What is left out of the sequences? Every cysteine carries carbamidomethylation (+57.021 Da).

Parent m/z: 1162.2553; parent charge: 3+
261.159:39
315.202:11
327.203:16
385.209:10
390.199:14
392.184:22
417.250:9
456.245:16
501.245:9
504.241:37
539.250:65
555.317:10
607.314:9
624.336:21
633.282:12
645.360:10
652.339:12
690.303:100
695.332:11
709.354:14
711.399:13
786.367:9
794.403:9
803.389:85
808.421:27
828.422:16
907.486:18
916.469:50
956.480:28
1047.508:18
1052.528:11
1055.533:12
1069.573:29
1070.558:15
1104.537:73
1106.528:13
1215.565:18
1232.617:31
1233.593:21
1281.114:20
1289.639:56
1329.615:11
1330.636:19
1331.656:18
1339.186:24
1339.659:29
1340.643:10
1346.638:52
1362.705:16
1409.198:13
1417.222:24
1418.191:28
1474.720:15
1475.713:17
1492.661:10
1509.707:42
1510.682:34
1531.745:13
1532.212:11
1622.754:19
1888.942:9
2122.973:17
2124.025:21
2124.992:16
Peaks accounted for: 261.159 [b2], 327.203 [int. PTK], 385.209 [int. DIGV], 390.199 [y3], 392.184 [int. LYD], 456.245 [int. PTKE], 501.245 [int. PFQQ], 504.241 [y4], 539.250 [b4], 624.336 [a5], 633.282 [y5], 652.339 [b5], 690.303 [y6], 709.354 [b6], 786.367 [y7-17], 803.389 [y7], 808.421 [b7], 907.486 [b8], 916.469 [y8], 1047.508 [y9], 1104.537 [y10], 1215.565 [y11-17], 1232.617 [y11], 1281.114 [y22-17^2+], 1289.639 [y22^2+], 1329.615 [y12-17], 1330.636 [y23-17^2+], 1339.186 [y23^2+], 1346.638 [y12], 1362.705 [b12], 1417.222 [y25^2+], 1492.661 [y13-17], 1509.707 [y13], 1622.754 [y14]
Putative peptide: FLYDIGVVPTKEPFQQLYNQGMILGENNEK (99%)
Modifications: none
Formula: C159H242N38O48S
Calculated monoisotopic mass: 3483.7384 Da
Intensity explained: 68%
Bond coverage: 19 of 29
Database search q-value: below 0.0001
Taxon: Bacillus atrophaeus
Observed mass: 3483.744 Da

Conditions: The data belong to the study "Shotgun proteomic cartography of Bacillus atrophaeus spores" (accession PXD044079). Taxon: Bacillus atrophaeus ATCC 9372. Recorded for this sample: strain: ATCC 9372; material: spores; extract: SDS-PAGE single band, trypsin digest. For digestion, trypsin was used. Instrument | Q Exactive HF.